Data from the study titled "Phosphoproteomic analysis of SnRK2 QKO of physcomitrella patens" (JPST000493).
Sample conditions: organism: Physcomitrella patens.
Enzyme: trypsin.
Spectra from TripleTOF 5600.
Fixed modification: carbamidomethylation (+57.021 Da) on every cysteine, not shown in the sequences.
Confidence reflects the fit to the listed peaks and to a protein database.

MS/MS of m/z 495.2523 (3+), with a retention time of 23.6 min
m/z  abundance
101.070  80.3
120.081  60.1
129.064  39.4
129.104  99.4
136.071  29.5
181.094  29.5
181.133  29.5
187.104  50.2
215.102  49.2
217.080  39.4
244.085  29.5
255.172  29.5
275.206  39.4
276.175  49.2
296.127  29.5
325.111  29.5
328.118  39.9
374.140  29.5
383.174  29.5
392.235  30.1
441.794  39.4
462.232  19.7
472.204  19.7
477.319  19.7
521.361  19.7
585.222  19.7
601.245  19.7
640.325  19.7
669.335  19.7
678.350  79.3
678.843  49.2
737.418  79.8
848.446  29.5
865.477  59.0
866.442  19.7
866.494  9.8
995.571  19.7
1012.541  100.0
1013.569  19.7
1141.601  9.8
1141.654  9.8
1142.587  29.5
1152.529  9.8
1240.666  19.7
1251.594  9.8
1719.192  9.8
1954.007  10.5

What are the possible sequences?
GADVEFQSEVFKK [very strong]

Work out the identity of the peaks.
a2 = 101.070, F immonium = 120.081, b2 = 129.064, y1-H2O = 129.104, y2 = 275.206, b5 = 472.204, b12++ = 669.335, y11++ = 678.350, y6 = 737.418, y7-NH3 = 848.446, y7 = 865.477, y8 = 1012.541, y9 = 1141.601, y10 = 1240.666